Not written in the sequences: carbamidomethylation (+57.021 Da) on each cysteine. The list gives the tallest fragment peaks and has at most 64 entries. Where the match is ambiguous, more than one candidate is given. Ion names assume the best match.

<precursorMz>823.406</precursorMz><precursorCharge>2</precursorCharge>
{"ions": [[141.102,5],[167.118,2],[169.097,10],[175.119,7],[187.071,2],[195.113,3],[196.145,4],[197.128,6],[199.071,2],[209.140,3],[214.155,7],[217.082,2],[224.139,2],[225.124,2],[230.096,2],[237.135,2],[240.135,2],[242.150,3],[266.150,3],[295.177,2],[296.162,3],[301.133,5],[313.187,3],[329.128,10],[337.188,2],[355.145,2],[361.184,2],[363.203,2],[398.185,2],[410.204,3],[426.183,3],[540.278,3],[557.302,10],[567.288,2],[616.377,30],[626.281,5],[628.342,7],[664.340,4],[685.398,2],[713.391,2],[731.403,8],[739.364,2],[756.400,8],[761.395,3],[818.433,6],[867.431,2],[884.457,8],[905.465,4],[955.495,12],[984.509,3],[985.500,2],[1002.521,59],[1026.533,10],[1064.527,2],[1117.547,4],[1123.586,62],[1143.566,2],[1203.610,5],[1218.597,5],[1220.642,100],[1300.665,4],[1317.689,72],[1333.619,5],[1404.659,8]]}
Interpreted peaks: a2 141.10, internal-PP-28 167.12, b2 169.10, y1 175.12, internal-GE 187.07, internal-PP 195.11, internal-PV 197.13, internal-PAA 240.14, internal-PPA 266.15, a3 301.13, b3 329.13, internal-PPAA 337.19, internal-CPP 355.15, y3 361.18, internal-PPPA 363.20, a4 398.19, b4 426.18, y5-17 540.28, y5 557.30, internal-PAAQQA 567.29, y6 628.34, y14(2+) 739.36, y7 756.40, y8-17 867.43, y8 884.46, y9 955.50, y10 1026.53, y11 1123.59, y12-17 1203.61, y12 1220.64, y13-17 1300.67, y13 1317.69
First choice: PACPPPAAQQAPVGER
Confidence: confident
Mods: only the fixed ones; Monoisotopic mass: 1644.8042 Da; Matched intensity: 66%; Cleavages seen: 12 of 15; Termini: one end was not made by the enzyme

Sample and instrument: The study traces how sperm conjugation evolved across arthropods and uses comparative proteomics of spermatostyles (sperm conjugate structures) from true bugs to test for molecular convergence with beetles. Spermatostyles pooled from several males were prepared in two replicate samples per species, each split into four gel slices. Recorded for this sample: organism: Cuerna striata; material: spermatostyles (pooled from several males); extract: SDS-PAGE gel slice, in-gel tryptic digest; fraction: gel slice 2. Peptides were generated by digestion with trypsin. For these measurements the instrument was Orbitrap Fusion Lumos.